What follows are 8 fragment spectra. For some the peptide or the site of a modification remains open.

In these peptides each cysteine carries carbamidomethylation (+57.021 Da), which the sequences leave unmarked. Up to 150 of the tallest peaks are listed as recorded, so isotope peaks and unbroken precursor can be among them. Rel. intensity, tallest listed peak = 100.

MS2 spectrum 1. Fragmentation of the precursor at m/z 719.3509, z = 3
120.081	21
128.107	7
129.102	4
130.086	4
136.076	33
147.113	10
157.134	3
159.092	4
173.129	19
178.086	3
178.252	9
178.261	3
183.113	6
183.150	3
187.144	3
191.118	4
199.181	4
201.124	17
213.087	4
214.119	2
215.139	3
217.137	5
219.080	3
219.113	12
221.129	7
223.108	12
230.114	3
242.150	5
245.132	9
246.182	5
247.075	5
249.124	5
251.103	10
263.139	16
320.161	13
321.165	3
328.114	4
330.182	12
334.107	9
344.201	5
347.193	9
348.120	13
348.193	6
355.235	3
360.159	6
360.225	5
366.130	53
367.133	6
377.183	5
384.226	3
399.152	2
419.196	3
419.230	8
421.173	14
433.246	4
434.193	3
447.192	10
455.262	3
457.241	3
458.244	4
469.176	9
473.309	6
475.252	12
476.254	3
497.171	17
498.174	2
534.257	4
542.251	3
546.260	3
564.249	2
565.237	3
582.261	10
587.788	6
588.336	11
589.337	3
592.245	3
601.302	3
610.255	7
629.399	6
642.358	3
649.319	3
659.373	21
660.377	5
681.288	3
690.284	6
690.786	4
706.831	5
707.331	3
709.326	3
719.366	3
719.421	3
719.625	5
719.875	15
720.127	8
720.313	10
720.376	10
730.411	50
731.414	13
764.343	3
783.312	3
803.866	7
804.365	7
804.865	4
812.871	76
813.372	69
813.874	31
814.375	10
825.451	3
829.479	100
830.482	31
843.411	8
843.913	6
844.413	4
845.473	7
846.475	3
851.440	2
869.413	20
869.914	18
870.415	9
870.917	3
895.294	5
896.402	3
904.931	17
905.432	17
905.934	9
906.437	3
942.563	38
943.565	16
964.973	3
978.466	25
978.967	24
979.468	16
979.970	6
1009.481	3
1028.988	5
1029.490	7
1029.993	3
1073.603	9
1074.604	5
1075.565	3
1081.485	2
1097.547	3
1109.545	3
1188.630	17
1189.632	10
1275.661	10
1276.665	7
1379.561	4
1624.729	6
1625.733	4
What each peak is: y1 +K = 147.113 | y2 +V = 246.182 | y3 +N = 360.225 | y4 +L = 473.309 | y6 +GV = 629.399 | y8 +DT = 845.473 | y10 +TE = 1075.565 | y12^2 +AE(na) = 649.319 | y13^2 +D = 706.831 | y14^2 +D = 764.343 | y15 +P = 1624.729 | y15^2 = 812.871 | y16^2 +L = 869.413 | y17^2 +A = 904.931 | y18^2 +F = 978.466 | y19^2 +T = 1028.988 | b2 +VT = 201.124 | b4 +FA = 419.230 | b10 = 1081.485 | y1-18 = 129.102 | y1-17 = 130.086 | y15-18^2 = 803.866 | y15-17^2 = 804.365 | b2-18 = 183.113 | b3-18 = 330.182 | a2 = 173.129 | internal TFA = 320.161 | internal PDD = 328.114 | internal GVLN = 384.226 | internal PDDA = 399.152 | internal TFAL = 433.246 | immonium F = 120.081 | internal TFA iso1 = 321.165 | y13^2 iso1 = 707.331 | y15-17^2 iso1 = 804.865 | y15^2 iso1 = 813.372 | y15^2 iso2 = 813.874 | y15^2 iso3 = 814.375 | y8 iso1 = 846.475 | y16^2 iso1 = 869.914 | y16^2 iso2 = 870.415 | y16^2 iso3 = 870.917 | y17^2 iso1 = 905.432 | y17^2 iso2 = 905.934 | y17^2 iso3 = 906.437 | y18^2 iso1 = 978.967 | y18^2 iso2 = 979.468 | y18^2 iso3 = 979.970 | y19^2 iso1 = 1029.490 | y19^2 iso2 = 1029.993 | y15 iso1 = 1625.733
Peptide: VTFALPDDAETEDTGVLNVK, carrying a sodium ion in place of a proton (+21.982 Da) at an undetermined site (0.90)
Source protein: U3 small nucleolar ribonucleoprotein protein MPP10 (MPHOSPH10, O00566)
Protein's organism: Homo sapiens

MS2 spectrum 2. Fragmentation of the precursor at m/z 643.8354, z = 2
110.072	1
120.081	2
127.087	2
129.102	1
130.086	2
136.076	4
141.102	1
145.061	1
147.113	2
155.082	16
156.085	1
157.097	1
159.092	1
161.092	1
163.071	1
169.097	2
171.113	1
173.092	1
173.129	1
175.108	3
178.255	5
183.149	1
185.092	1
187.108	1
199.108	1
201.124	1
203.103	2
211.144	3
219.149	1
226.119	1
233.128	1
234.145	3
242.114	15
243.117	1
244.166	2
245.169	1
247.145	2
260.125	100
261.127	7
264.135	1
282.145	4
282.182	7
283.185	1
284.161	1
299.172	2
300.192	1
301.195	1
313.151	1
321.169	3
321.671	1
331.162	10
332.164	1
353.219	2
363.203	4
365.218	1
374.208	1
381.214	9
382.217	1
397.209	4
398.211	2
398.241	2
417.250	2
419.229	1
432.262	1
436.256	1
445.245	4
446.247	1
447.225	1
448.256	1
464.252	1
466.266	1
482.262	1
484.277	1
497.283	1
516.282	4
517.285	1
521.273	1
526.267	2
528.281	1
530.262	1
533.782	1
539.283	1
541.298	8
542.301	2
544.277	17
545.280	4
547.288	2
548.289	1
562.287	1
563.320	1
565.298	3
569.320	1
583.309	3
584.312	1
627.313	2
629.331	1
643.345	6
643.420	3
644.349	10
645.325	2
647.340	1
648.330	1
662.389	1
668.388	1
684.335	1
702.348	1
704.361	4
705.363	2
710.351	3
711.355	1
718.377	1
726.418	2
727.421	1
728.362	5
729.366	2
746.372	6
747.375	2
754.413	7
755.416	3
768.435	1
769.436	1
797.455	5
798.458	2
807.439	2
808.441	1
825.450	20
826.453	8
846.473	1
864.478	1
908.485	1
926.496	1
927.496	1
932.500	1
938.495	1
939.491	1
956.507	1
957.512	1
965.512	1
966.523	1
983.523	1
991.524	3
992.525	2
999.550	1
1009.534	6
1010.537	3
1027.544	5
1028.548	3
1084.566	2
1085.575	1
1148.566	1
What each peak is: y2 +GS = 163.071 | y3 +P = 260.125 | y4 +A = 331.162 | y6 +PL = 541.298 | y7 +Y = 704.361 | y11 = 1084.566 | b2 +TT = 203.103 | b4 +PP = 397.209 | b6 +SV = 583.309 | b7 +Y = 746.372 | b9 +PL = 956.507 | b10 +A = 1027.544 | y2-18 = 145.061 | y3-18 = 242.114 | y4-18 = 313.151 | b2-18 = 185.092 | b3-18 = 282.145 | b6-18 = 565.298 | b7-18 = 728.362 | b9-18 = 938.495 | b10-18 = 1009.534 | a2 = 175.108 | a7 = 718.377 | a10 = 999.550 | internal PG-28 = 127.087 | internal AP-28 = 141.102 | internal PG = 155.082 | internal AP = 169.097 | internal TP-28 = 171.113 | internal PL-28 = 183.149 | internal SV = 187.108 | internal TP = 199.108 | internal PL = 211.144 | internal APG = 226.119 | internal PLA = 282.182 | internal PSV = 284.161 | internal YPL = 374.208 | internal PPSV = 381.214 | internal PLAPG = 436.256 | internal YPLA = 445.245 | internal PSVY = 447.225 | internal PPSVY = 544.277 | immonium Y = 136.076 | internal PG iso1 = 156.085 | y3-18 iso1 = 243.117 | y3 iso1 = 261.127 | internal PLA iso1 = 283.185 | y4 iso1 = 332.164 | internal PPSV iso1 = 382.217 | b4 iso1 = 398.211 | internal YPLA iso1 = 446.247 | y6 iso1 = 542.301 | internal PPSVY iso1 = 545.280 | b6 iso1 = 584.312 | y7 iso1 = 705.363 | b7-18 iso1 = 729.366 | b7 iso1 = 747.375 | b9-18 iso1 = 939.491 | b9 iso1 = 957.512 | b10-18 iso1 = 1010.537 | b10 iso1 = 1028.548 | y11 iso1 = 1085.575
Peptide: TTPPSVYPLAPGS (0.99)
Mass error: +0.6 ppm

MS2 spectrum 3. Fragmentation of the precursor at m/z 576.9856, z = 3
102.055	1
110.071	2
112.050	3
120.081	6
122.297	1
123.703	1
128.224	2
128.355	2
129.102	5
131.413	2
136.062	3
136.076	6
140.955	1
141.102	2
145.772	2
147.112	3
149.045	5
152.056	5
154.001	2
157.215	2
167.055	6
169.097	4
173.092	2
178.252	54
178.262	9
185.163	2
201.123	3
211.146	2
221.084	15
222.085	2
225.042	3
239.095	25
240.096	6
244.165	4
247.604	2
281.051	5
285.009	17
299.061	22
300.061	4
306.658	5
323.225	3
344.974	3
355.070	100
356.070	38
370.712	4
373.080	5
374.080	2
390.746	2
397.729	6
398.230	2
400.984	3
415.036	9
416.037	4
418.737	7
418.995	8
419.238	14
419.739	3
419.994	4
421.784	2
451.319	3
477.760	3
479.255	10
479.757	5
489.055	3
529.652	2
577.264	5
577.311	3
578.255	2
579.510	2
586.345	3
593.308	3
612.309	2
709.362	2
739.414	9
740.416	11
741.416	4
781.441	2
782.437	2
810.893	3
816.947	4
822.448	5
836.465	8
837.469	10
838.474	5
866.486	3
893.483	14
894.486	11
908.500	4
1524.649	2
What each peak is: y1 +K = 147.112 | y2 +P = 244.165 | y7 = 739.414 | y8 +P = 836.465 | y8^2 = 418.737 | b2 +PA = 169.097 | b6 = 612.309 | b6^2 = 306.658 | b7 +P = 709.362 | b8 +I = 822.448 | b9 +A = 893.483 | y1-18 = 129.102 | a2 = 141.102 | immonium F = 120.081 | b9 iso1 = 894.486
Peptide: PATARDPIAPPGPPFPK (0.90)
Mass error: -0.5 ppm
Source protein: Titin (TTN, Q8WZ42)
Protein's organism: Homo sapiens

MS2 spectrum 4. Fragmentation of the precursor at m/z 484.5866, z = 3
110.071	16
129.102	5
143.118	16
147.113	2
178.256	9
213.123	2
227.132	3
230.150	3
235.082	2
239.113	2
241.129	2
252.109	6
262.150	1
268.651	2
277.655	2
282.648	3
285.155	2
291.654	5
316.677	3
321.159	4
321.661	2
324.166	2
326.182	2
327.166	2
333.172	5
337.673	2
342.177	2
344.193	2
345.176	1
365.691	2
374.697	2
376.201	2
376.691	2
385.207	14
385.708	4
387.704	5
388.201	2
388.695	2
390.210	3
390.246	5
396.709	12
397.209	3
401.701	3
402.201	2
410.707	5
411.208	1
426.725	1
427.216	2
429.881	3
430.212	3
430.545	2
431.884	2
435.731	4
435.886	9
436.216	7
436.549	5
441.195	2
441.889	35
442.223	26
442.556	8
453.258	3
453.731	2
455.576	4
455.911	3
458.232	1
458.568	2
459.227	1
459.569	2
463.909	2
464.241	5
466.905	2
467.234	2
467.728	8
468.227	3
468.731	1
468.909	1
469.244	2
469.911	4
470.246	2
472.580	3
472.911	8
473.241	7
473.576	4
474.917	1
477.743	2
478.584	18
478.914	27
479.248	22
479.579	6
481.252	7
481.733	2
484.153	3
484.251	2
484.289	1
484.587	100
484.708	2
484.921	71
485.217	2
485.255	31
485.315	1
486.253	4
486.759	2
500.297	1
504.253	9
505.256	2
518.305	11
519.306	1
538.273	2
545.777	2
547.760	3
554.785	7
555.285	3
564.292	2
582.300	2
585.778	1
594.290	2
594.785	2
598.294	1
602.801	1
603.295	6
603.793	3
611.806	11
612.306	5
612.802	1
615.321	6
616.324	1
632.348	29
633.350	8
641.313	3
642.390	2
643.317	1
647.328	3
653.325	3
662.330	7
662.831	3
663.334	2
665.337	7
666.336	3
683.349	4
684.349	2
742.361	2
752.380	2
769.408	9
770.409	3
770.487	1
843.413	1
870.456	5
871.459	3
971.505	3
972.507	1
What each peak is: y1 +K = 147.113 | y3 +SR = 390.246 | y4 +Q = 518.305 | y5 +N = 632.348 | y5^2 = 316.677 | y6 +H = 769.408 | y6^2 = 385.207 | y7 +T = 870.456 | y7^2 = 435.731 | y8 +T = 971.505 | y9^2 +H = 554.785 | y10^2 +N = 611.806 | y11^3 +K(me) = 455.576 | b2 +SK(me) = 230.150 | b3 +N = 344.193 | b4 +H = 481.252 | b4^2 = 241.129 | b5 +T = 582.300 | b5^2 = 291.654 | b6 +T = 683.349 | b6^2 = 342.177 | b7^2 +H = 410.707 | b8^2 +N = 467.728 | b11^2 +QSR = 653.325 | y1-18 = 129.102 | y4-18 = 500.297 | y5-17 = 615.321 | y6-17 = 752.380 | y6-18^2 = 376.201 | y6-17^2 = 376.691 | y7-18^2 = 426.725 | y7-17^2 = 427.216 | y8-17^2 = 477.743 | y9-18^2 = 545.777 | y10-18^2 = 602.801 | y10-17^2 = 603.295 | b2-17 = 213.123 | b3-18 = 326.182 | b3-17 = 327.166 | b5-18 = 564.292 | b5-18^2 = 282.648 | b6-18 = 665.337 | b6-18^2 = 333.172 | b7-18^2 = 401.701 | a4 = 453.258 | precursor-18^3 = 478.584 | precursor-17^3 = 478.914 | precursor^3 = 484.587 | internal HT = 239.113 | internal NH = 252.109 | immonium H = 110.071 | y6^2 iso1 = 385.708 | b7-18^2 iso1 = 402.201 | b7^2 iso1 = 411.208 | y11^3 iso1 = 455.911 | b8^2 iso1 = 468.227 | b8^2 iso2 = 468.731 | precursor-17^3 iso1 = 479.248 | precursor-17^3 iso2 = 479.579 | precursor^3 iso1 = 484.921 | precursor^3 iso2 = 485.255 | y4 iso1 = 519.306 | y9^2 iso1 = 555.285 | y10-17^2 iso1 = 603.793 | y10^2 iso1 = 612.306 | y5-17 iso1 = 616.324 | y5 iso1 = 633.350 | b6-18 iso1 = 666.336 | b6 iso1 = 684.349 | y6 iso1 = 770.409 | y7 iso1 = 871.459 | y8 iso1 = 972.507
Peptide: SK(me)NHTTHNQSRK (0.85)
Mass error: -0.7 ppm
Source protein: Large ribosomal subunit protein eL29 (RPL29, P47914)
Protein's organism: Homo sapiens

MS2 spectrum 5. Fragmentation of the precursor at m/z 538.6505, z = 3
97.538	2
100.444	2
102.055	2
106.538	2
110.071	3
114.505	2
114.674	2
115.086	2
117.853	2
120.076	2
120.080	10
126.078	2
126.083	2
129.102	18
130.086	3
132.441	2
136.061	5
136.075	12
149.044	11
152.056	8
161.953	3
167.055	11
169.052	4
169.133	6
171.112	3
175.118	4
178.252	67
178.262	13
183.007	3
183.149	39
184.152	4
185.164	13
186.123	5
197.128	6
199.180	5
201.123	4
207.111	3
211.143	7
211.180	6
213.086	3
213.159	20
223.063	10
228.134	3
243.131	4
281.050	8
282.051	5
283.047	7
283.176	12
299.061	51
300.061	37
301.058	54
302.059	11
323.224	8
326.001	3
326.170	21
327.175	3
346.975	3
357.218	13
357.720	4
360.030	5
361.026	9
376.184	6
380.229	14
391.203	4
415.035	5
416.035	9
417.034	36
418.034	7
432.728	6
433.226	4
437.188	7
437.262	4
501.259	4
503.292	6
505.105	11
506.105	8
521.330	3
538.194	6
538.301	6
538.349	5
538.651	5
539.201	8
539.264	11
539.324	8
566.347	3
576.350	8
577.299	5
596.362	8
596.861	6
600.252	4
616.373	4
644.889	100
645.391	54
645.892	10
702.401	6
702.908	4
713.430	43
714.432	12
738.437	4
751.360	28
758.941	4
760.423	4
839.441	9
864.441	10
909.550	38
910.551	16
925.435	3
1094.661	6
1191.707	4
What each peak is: y1 +R = 175.118 | y4 +NIT = 503.292 | y5 +L = 616.373 | y6 +P = 713.430 | y6^2 = 357.218 | y8 +PV = 909.550 | y10 +GK = 1094.661 | y11 +P = 1191.707 | y11^2 = 596.362 | y12^2 +P = 644.889 | y13^2 +D = 702.401 | y14^2 +I = 758.941 | b2 +PI = 211.143 | b3 +D = 326.170 | b6 +PPG = 577.299 | y3-18^2 = 186.123 | a2 = 183.149 | precursor^3 = 538.651 | internal PGK = 283.176 | internal PPGK = 380.229 | internal PPGKPV = 576.350 | a2 iso1 = 184.152 | b3 iso1 = 327.175 | y6^2 iso1 = 357.720 | y11^2 iso1 = 596.861 | y12^2 iso1 = 645.391 | y12^2 iso2 = 645.892 | y13^2 iso1 = 702.908 | y6 iso1 = 714.432 | y8 iso1 = 910.551
Peptide: PIDPPGKPVPLNITR (0.99)
Mass error: -0.3 ppm
Source protein: Titin (TTN, Q8WZ42)
Protein's organism: Homo sapiens

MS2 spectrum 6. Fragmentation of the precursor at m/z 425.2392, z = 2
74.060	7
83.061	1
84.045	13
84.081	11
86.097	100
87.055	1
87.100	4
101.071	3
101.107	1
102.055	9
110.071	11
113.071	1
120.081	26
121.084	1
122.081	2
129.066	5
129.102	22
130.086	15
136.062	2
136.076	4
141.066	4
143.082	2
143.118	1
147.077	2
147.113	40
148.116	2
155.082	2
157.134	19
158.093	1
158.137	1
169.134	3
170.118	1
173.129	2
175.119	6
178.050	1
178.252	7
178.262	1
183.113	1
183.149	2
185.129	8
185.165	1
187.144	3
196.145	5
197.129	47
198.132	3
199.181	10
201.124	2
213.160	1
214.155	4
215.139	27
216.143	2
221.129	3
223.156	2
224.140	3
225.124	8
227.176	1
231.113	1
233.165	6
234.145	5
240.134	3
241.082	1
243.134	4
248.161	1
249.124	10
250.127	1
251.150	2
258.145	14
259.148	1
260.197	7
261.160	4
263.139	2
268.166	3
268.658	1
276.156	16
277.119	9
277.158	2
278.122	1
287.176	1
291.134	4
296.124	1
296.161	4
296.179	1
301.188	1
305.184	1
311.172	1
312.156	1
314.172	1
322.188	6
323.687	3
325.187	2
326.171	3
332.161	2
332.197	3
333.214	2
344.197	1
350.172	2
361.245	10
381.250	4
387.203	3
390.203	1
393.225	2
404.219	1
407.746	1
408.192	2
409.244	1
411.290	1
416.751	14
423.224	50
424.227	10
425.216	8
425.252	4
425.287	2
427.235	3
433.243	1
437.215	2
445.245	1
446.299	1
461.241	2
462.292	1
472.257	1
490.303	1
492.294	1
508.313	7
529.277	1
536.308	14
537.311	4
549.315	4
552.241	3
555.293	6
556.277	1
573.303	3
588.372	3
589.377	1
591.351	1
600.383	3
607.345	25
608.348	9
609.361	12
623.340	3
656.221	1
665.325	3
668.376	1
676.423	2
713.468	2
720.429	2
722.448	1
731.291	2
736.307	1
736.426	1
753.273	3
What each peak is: y1 +K = 147.113 | y2 +E = 276.156 | y3 +F = 423.224 | y4 +I = 536.308 | y4^2 = 268.658 | y5 +A = 607.345 | y6 +L = 720.429 | b2 +EL = 243.134 | b3 +A = 314.172 | y1-18 = 129.102 | y1-17 = 130.086 | y2-18 = 258.145 | b2-18 = 225.124 | b3-18 = 296.161 | b4-18 = 409.244 | a1 = 102.055 | a2 = 215.139 | internal LA-28 = 157.134 | internal LA = 185.129 | internal IF-28 = 233.165 | internal FE-28 = 249.124 | internal IF = 261.160 | internal FE = 277.119 | internal AIF = 332.197 | internal IFE = 390.203 | internal AIFE = 461.241 | immonium E-18 = 84.045 | immonium K-17 = 84.081 | immonium L/I = 86.097 | immonium K = 101.107 | immonium F = 120.081 | immonium L/I iso1 = 87.100 | immonium F iso1 = 121.084 | y1 iso1 = 148.116 | internal LA-28 iso1 = 158.137 | a2 iso1 = 216.143 | internal FE-28 iso1 = 250.127 | y2-18 iso1 = 259.148 | y2 iso1 = 277.158 | internal FE iso1 = 278.122 | y3 iso1 = 424.227 | y4 iso1 = 537.311 | y5 iso1 = 608.348
Peptide: ELAIFEK (0.99)
Mass error: -0.6 ppm
Source protein: Band 4.1-like protein 5 (EPB41L5, Q9HCM4)
Protein's organism: Homo sapiens

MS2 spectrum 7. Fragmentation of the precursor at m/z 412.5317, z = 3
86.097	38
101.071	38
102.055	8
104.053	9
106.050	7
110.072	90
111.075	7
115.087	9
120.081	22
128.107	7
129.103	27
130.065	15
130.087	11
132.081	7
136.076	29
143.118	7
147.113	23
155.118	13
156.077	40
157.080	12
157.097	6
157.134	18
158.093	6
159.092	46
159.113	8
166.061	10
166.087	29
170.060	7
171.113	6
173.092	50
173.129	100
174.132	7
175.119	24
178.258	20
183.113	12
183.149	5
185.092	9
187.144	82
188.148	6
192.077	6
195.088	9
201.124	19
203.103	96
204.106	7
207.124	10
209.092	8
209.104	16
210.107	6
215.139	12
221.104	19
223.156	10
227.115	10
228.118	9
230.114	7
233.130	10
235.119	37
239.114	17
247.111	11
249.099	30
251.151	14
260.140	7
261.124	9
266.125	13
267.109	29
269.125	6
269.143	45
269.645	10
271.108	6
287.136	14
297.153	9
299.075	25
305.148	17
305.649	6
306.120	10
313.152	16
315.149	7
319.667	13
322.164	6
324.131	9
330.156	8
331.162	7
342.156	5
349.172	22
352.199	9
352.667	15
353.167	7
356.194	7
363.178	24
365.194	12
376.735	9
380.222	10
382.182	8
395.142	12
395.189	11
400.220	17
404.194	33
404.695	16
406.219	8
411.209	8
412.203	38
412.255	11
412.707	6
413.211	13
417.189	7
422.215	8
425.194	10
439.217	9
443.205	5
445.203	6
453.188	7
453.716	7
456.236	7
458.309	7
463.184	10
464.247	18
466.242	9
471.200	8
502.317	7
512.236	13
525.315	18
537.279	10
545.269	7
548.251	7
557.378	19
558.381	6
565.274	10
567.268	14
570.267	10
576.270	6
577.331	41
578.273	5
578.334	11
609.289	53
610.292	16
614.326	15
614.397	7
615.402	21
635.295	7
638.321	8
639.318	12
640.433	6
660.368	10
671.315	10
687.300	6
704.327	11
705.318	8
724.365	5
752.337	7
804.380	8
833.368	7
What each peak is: y1 +S = 106.050 | y2 +P = 203.103 | y5 +PHQ = 565.274 | y8^2 +HGF = 453.716 | b2 +TV = 201.124 | b6 = 671.315 | y2-18 = 185.092 | y3-18 = 313.152 | y5-17 = 548.251 | y7-17 = 752.337 | y8-17^2 = 445.203 | b2-18 = 183.113 | a2 = 173.129 | internal EHG-18 = 306.120 | internal EHG = 324.131 | internal HGF = 342.156 | internal PHQ = 363.178 | internal EHGF = 471.200 | immonium Q = 101.071 | immonium E = 102.055 | immonium H = 110.072 | immonium F = 120.081 | immonium H iso1 = 111.075 | a2 iso1 = 174.132 | y2 iso1 = 204.106
Peptide: TVEHGFPHQPS (0.30)

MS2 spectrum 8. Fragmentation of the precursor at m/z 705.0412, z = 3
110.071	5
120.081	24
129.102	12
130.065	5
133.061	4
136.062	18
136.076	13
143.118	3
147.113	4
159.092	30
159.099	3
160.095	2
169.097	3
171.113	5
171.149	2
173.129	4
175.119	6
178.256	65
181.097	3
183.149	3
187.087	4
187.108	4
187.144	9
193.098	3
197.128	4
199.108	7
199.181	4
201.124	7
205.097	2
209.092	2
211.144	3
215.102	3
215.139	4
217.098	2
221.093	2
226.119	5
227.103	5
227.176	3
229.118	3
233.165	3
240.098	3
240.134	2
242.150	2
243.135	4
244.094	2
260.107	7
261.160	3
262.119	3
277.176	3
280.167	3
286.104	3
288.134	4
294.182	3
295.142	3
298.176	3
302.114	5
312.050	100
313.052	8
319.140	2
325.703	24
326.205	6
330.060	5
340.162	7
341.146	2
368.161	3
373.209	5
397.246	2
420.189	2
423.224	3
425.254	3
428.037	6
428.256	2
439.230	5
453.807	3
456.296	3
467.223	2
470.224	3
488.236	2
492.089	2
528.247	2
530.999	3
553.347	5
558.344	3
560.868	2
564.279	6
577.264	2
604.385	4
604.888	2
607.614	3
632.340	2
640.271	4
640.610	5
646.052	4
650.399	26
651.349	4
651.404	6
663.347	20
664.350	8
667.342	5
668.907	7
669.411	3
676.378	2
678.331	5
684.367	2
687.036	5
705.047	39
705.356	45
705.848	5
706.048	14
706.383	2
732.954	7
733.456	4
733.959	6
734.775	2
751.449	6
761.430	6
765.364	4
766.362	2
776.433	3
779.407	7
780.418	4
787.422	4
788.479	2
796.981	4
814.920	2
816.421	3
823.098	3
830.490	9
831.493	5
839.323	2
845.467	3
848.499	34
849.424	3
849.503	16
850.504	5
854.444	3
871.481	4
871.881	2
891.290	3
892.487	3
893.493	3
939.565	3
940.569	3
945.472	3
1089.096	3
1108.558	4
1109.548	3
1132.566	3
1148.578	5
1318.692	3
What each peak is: y1 +R = 175.119 | y4 +PAL = 456.296 | y5 +P = 553.347 | y5^2 = 277.176 | y6 +P = 650.399 | y6^2 = 325.703 | y7 +T = 751.449 | y8 +P = 848.499 | b2 +QL = 242.150 | b5 +PQN(-nh3) = 564.279 | b6 +V = 663.347 | b7 +L = 776.433 | y8-18 = 830.490 | y15-18^2 = 814.920 | immonium W = 159.092 | immonium W iso1 = 160.095 | y6^2 iso1 = 326.205 | y6 iso1 = 651.404 | b6 iso1 = 664.350 | y8-18 iso1 = 831.493 | y8 iso1 = 849.503 | y8 iso2 = 850.504
Peptide: QLPQN(-nh3)VLDTSWPTPPPALR (0.40); QLPQ(-nh3)NVLDTSWPTPPPALR (0.15); Q(-nh3)LPQNVLDTSWPTPPPALR (0.15)

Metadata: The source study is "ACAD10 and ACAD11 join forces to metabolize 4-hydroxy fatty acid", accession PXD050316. The sample under study is from Homo sapiens. Sample details: material: cell lysate affinity pull-down; extract: anti-HA pull-down. The digesting enzyme was trypsin. Tandem mass spectra were obtained on Orbitrap Fusion Lumos by means of HCD fragmentation.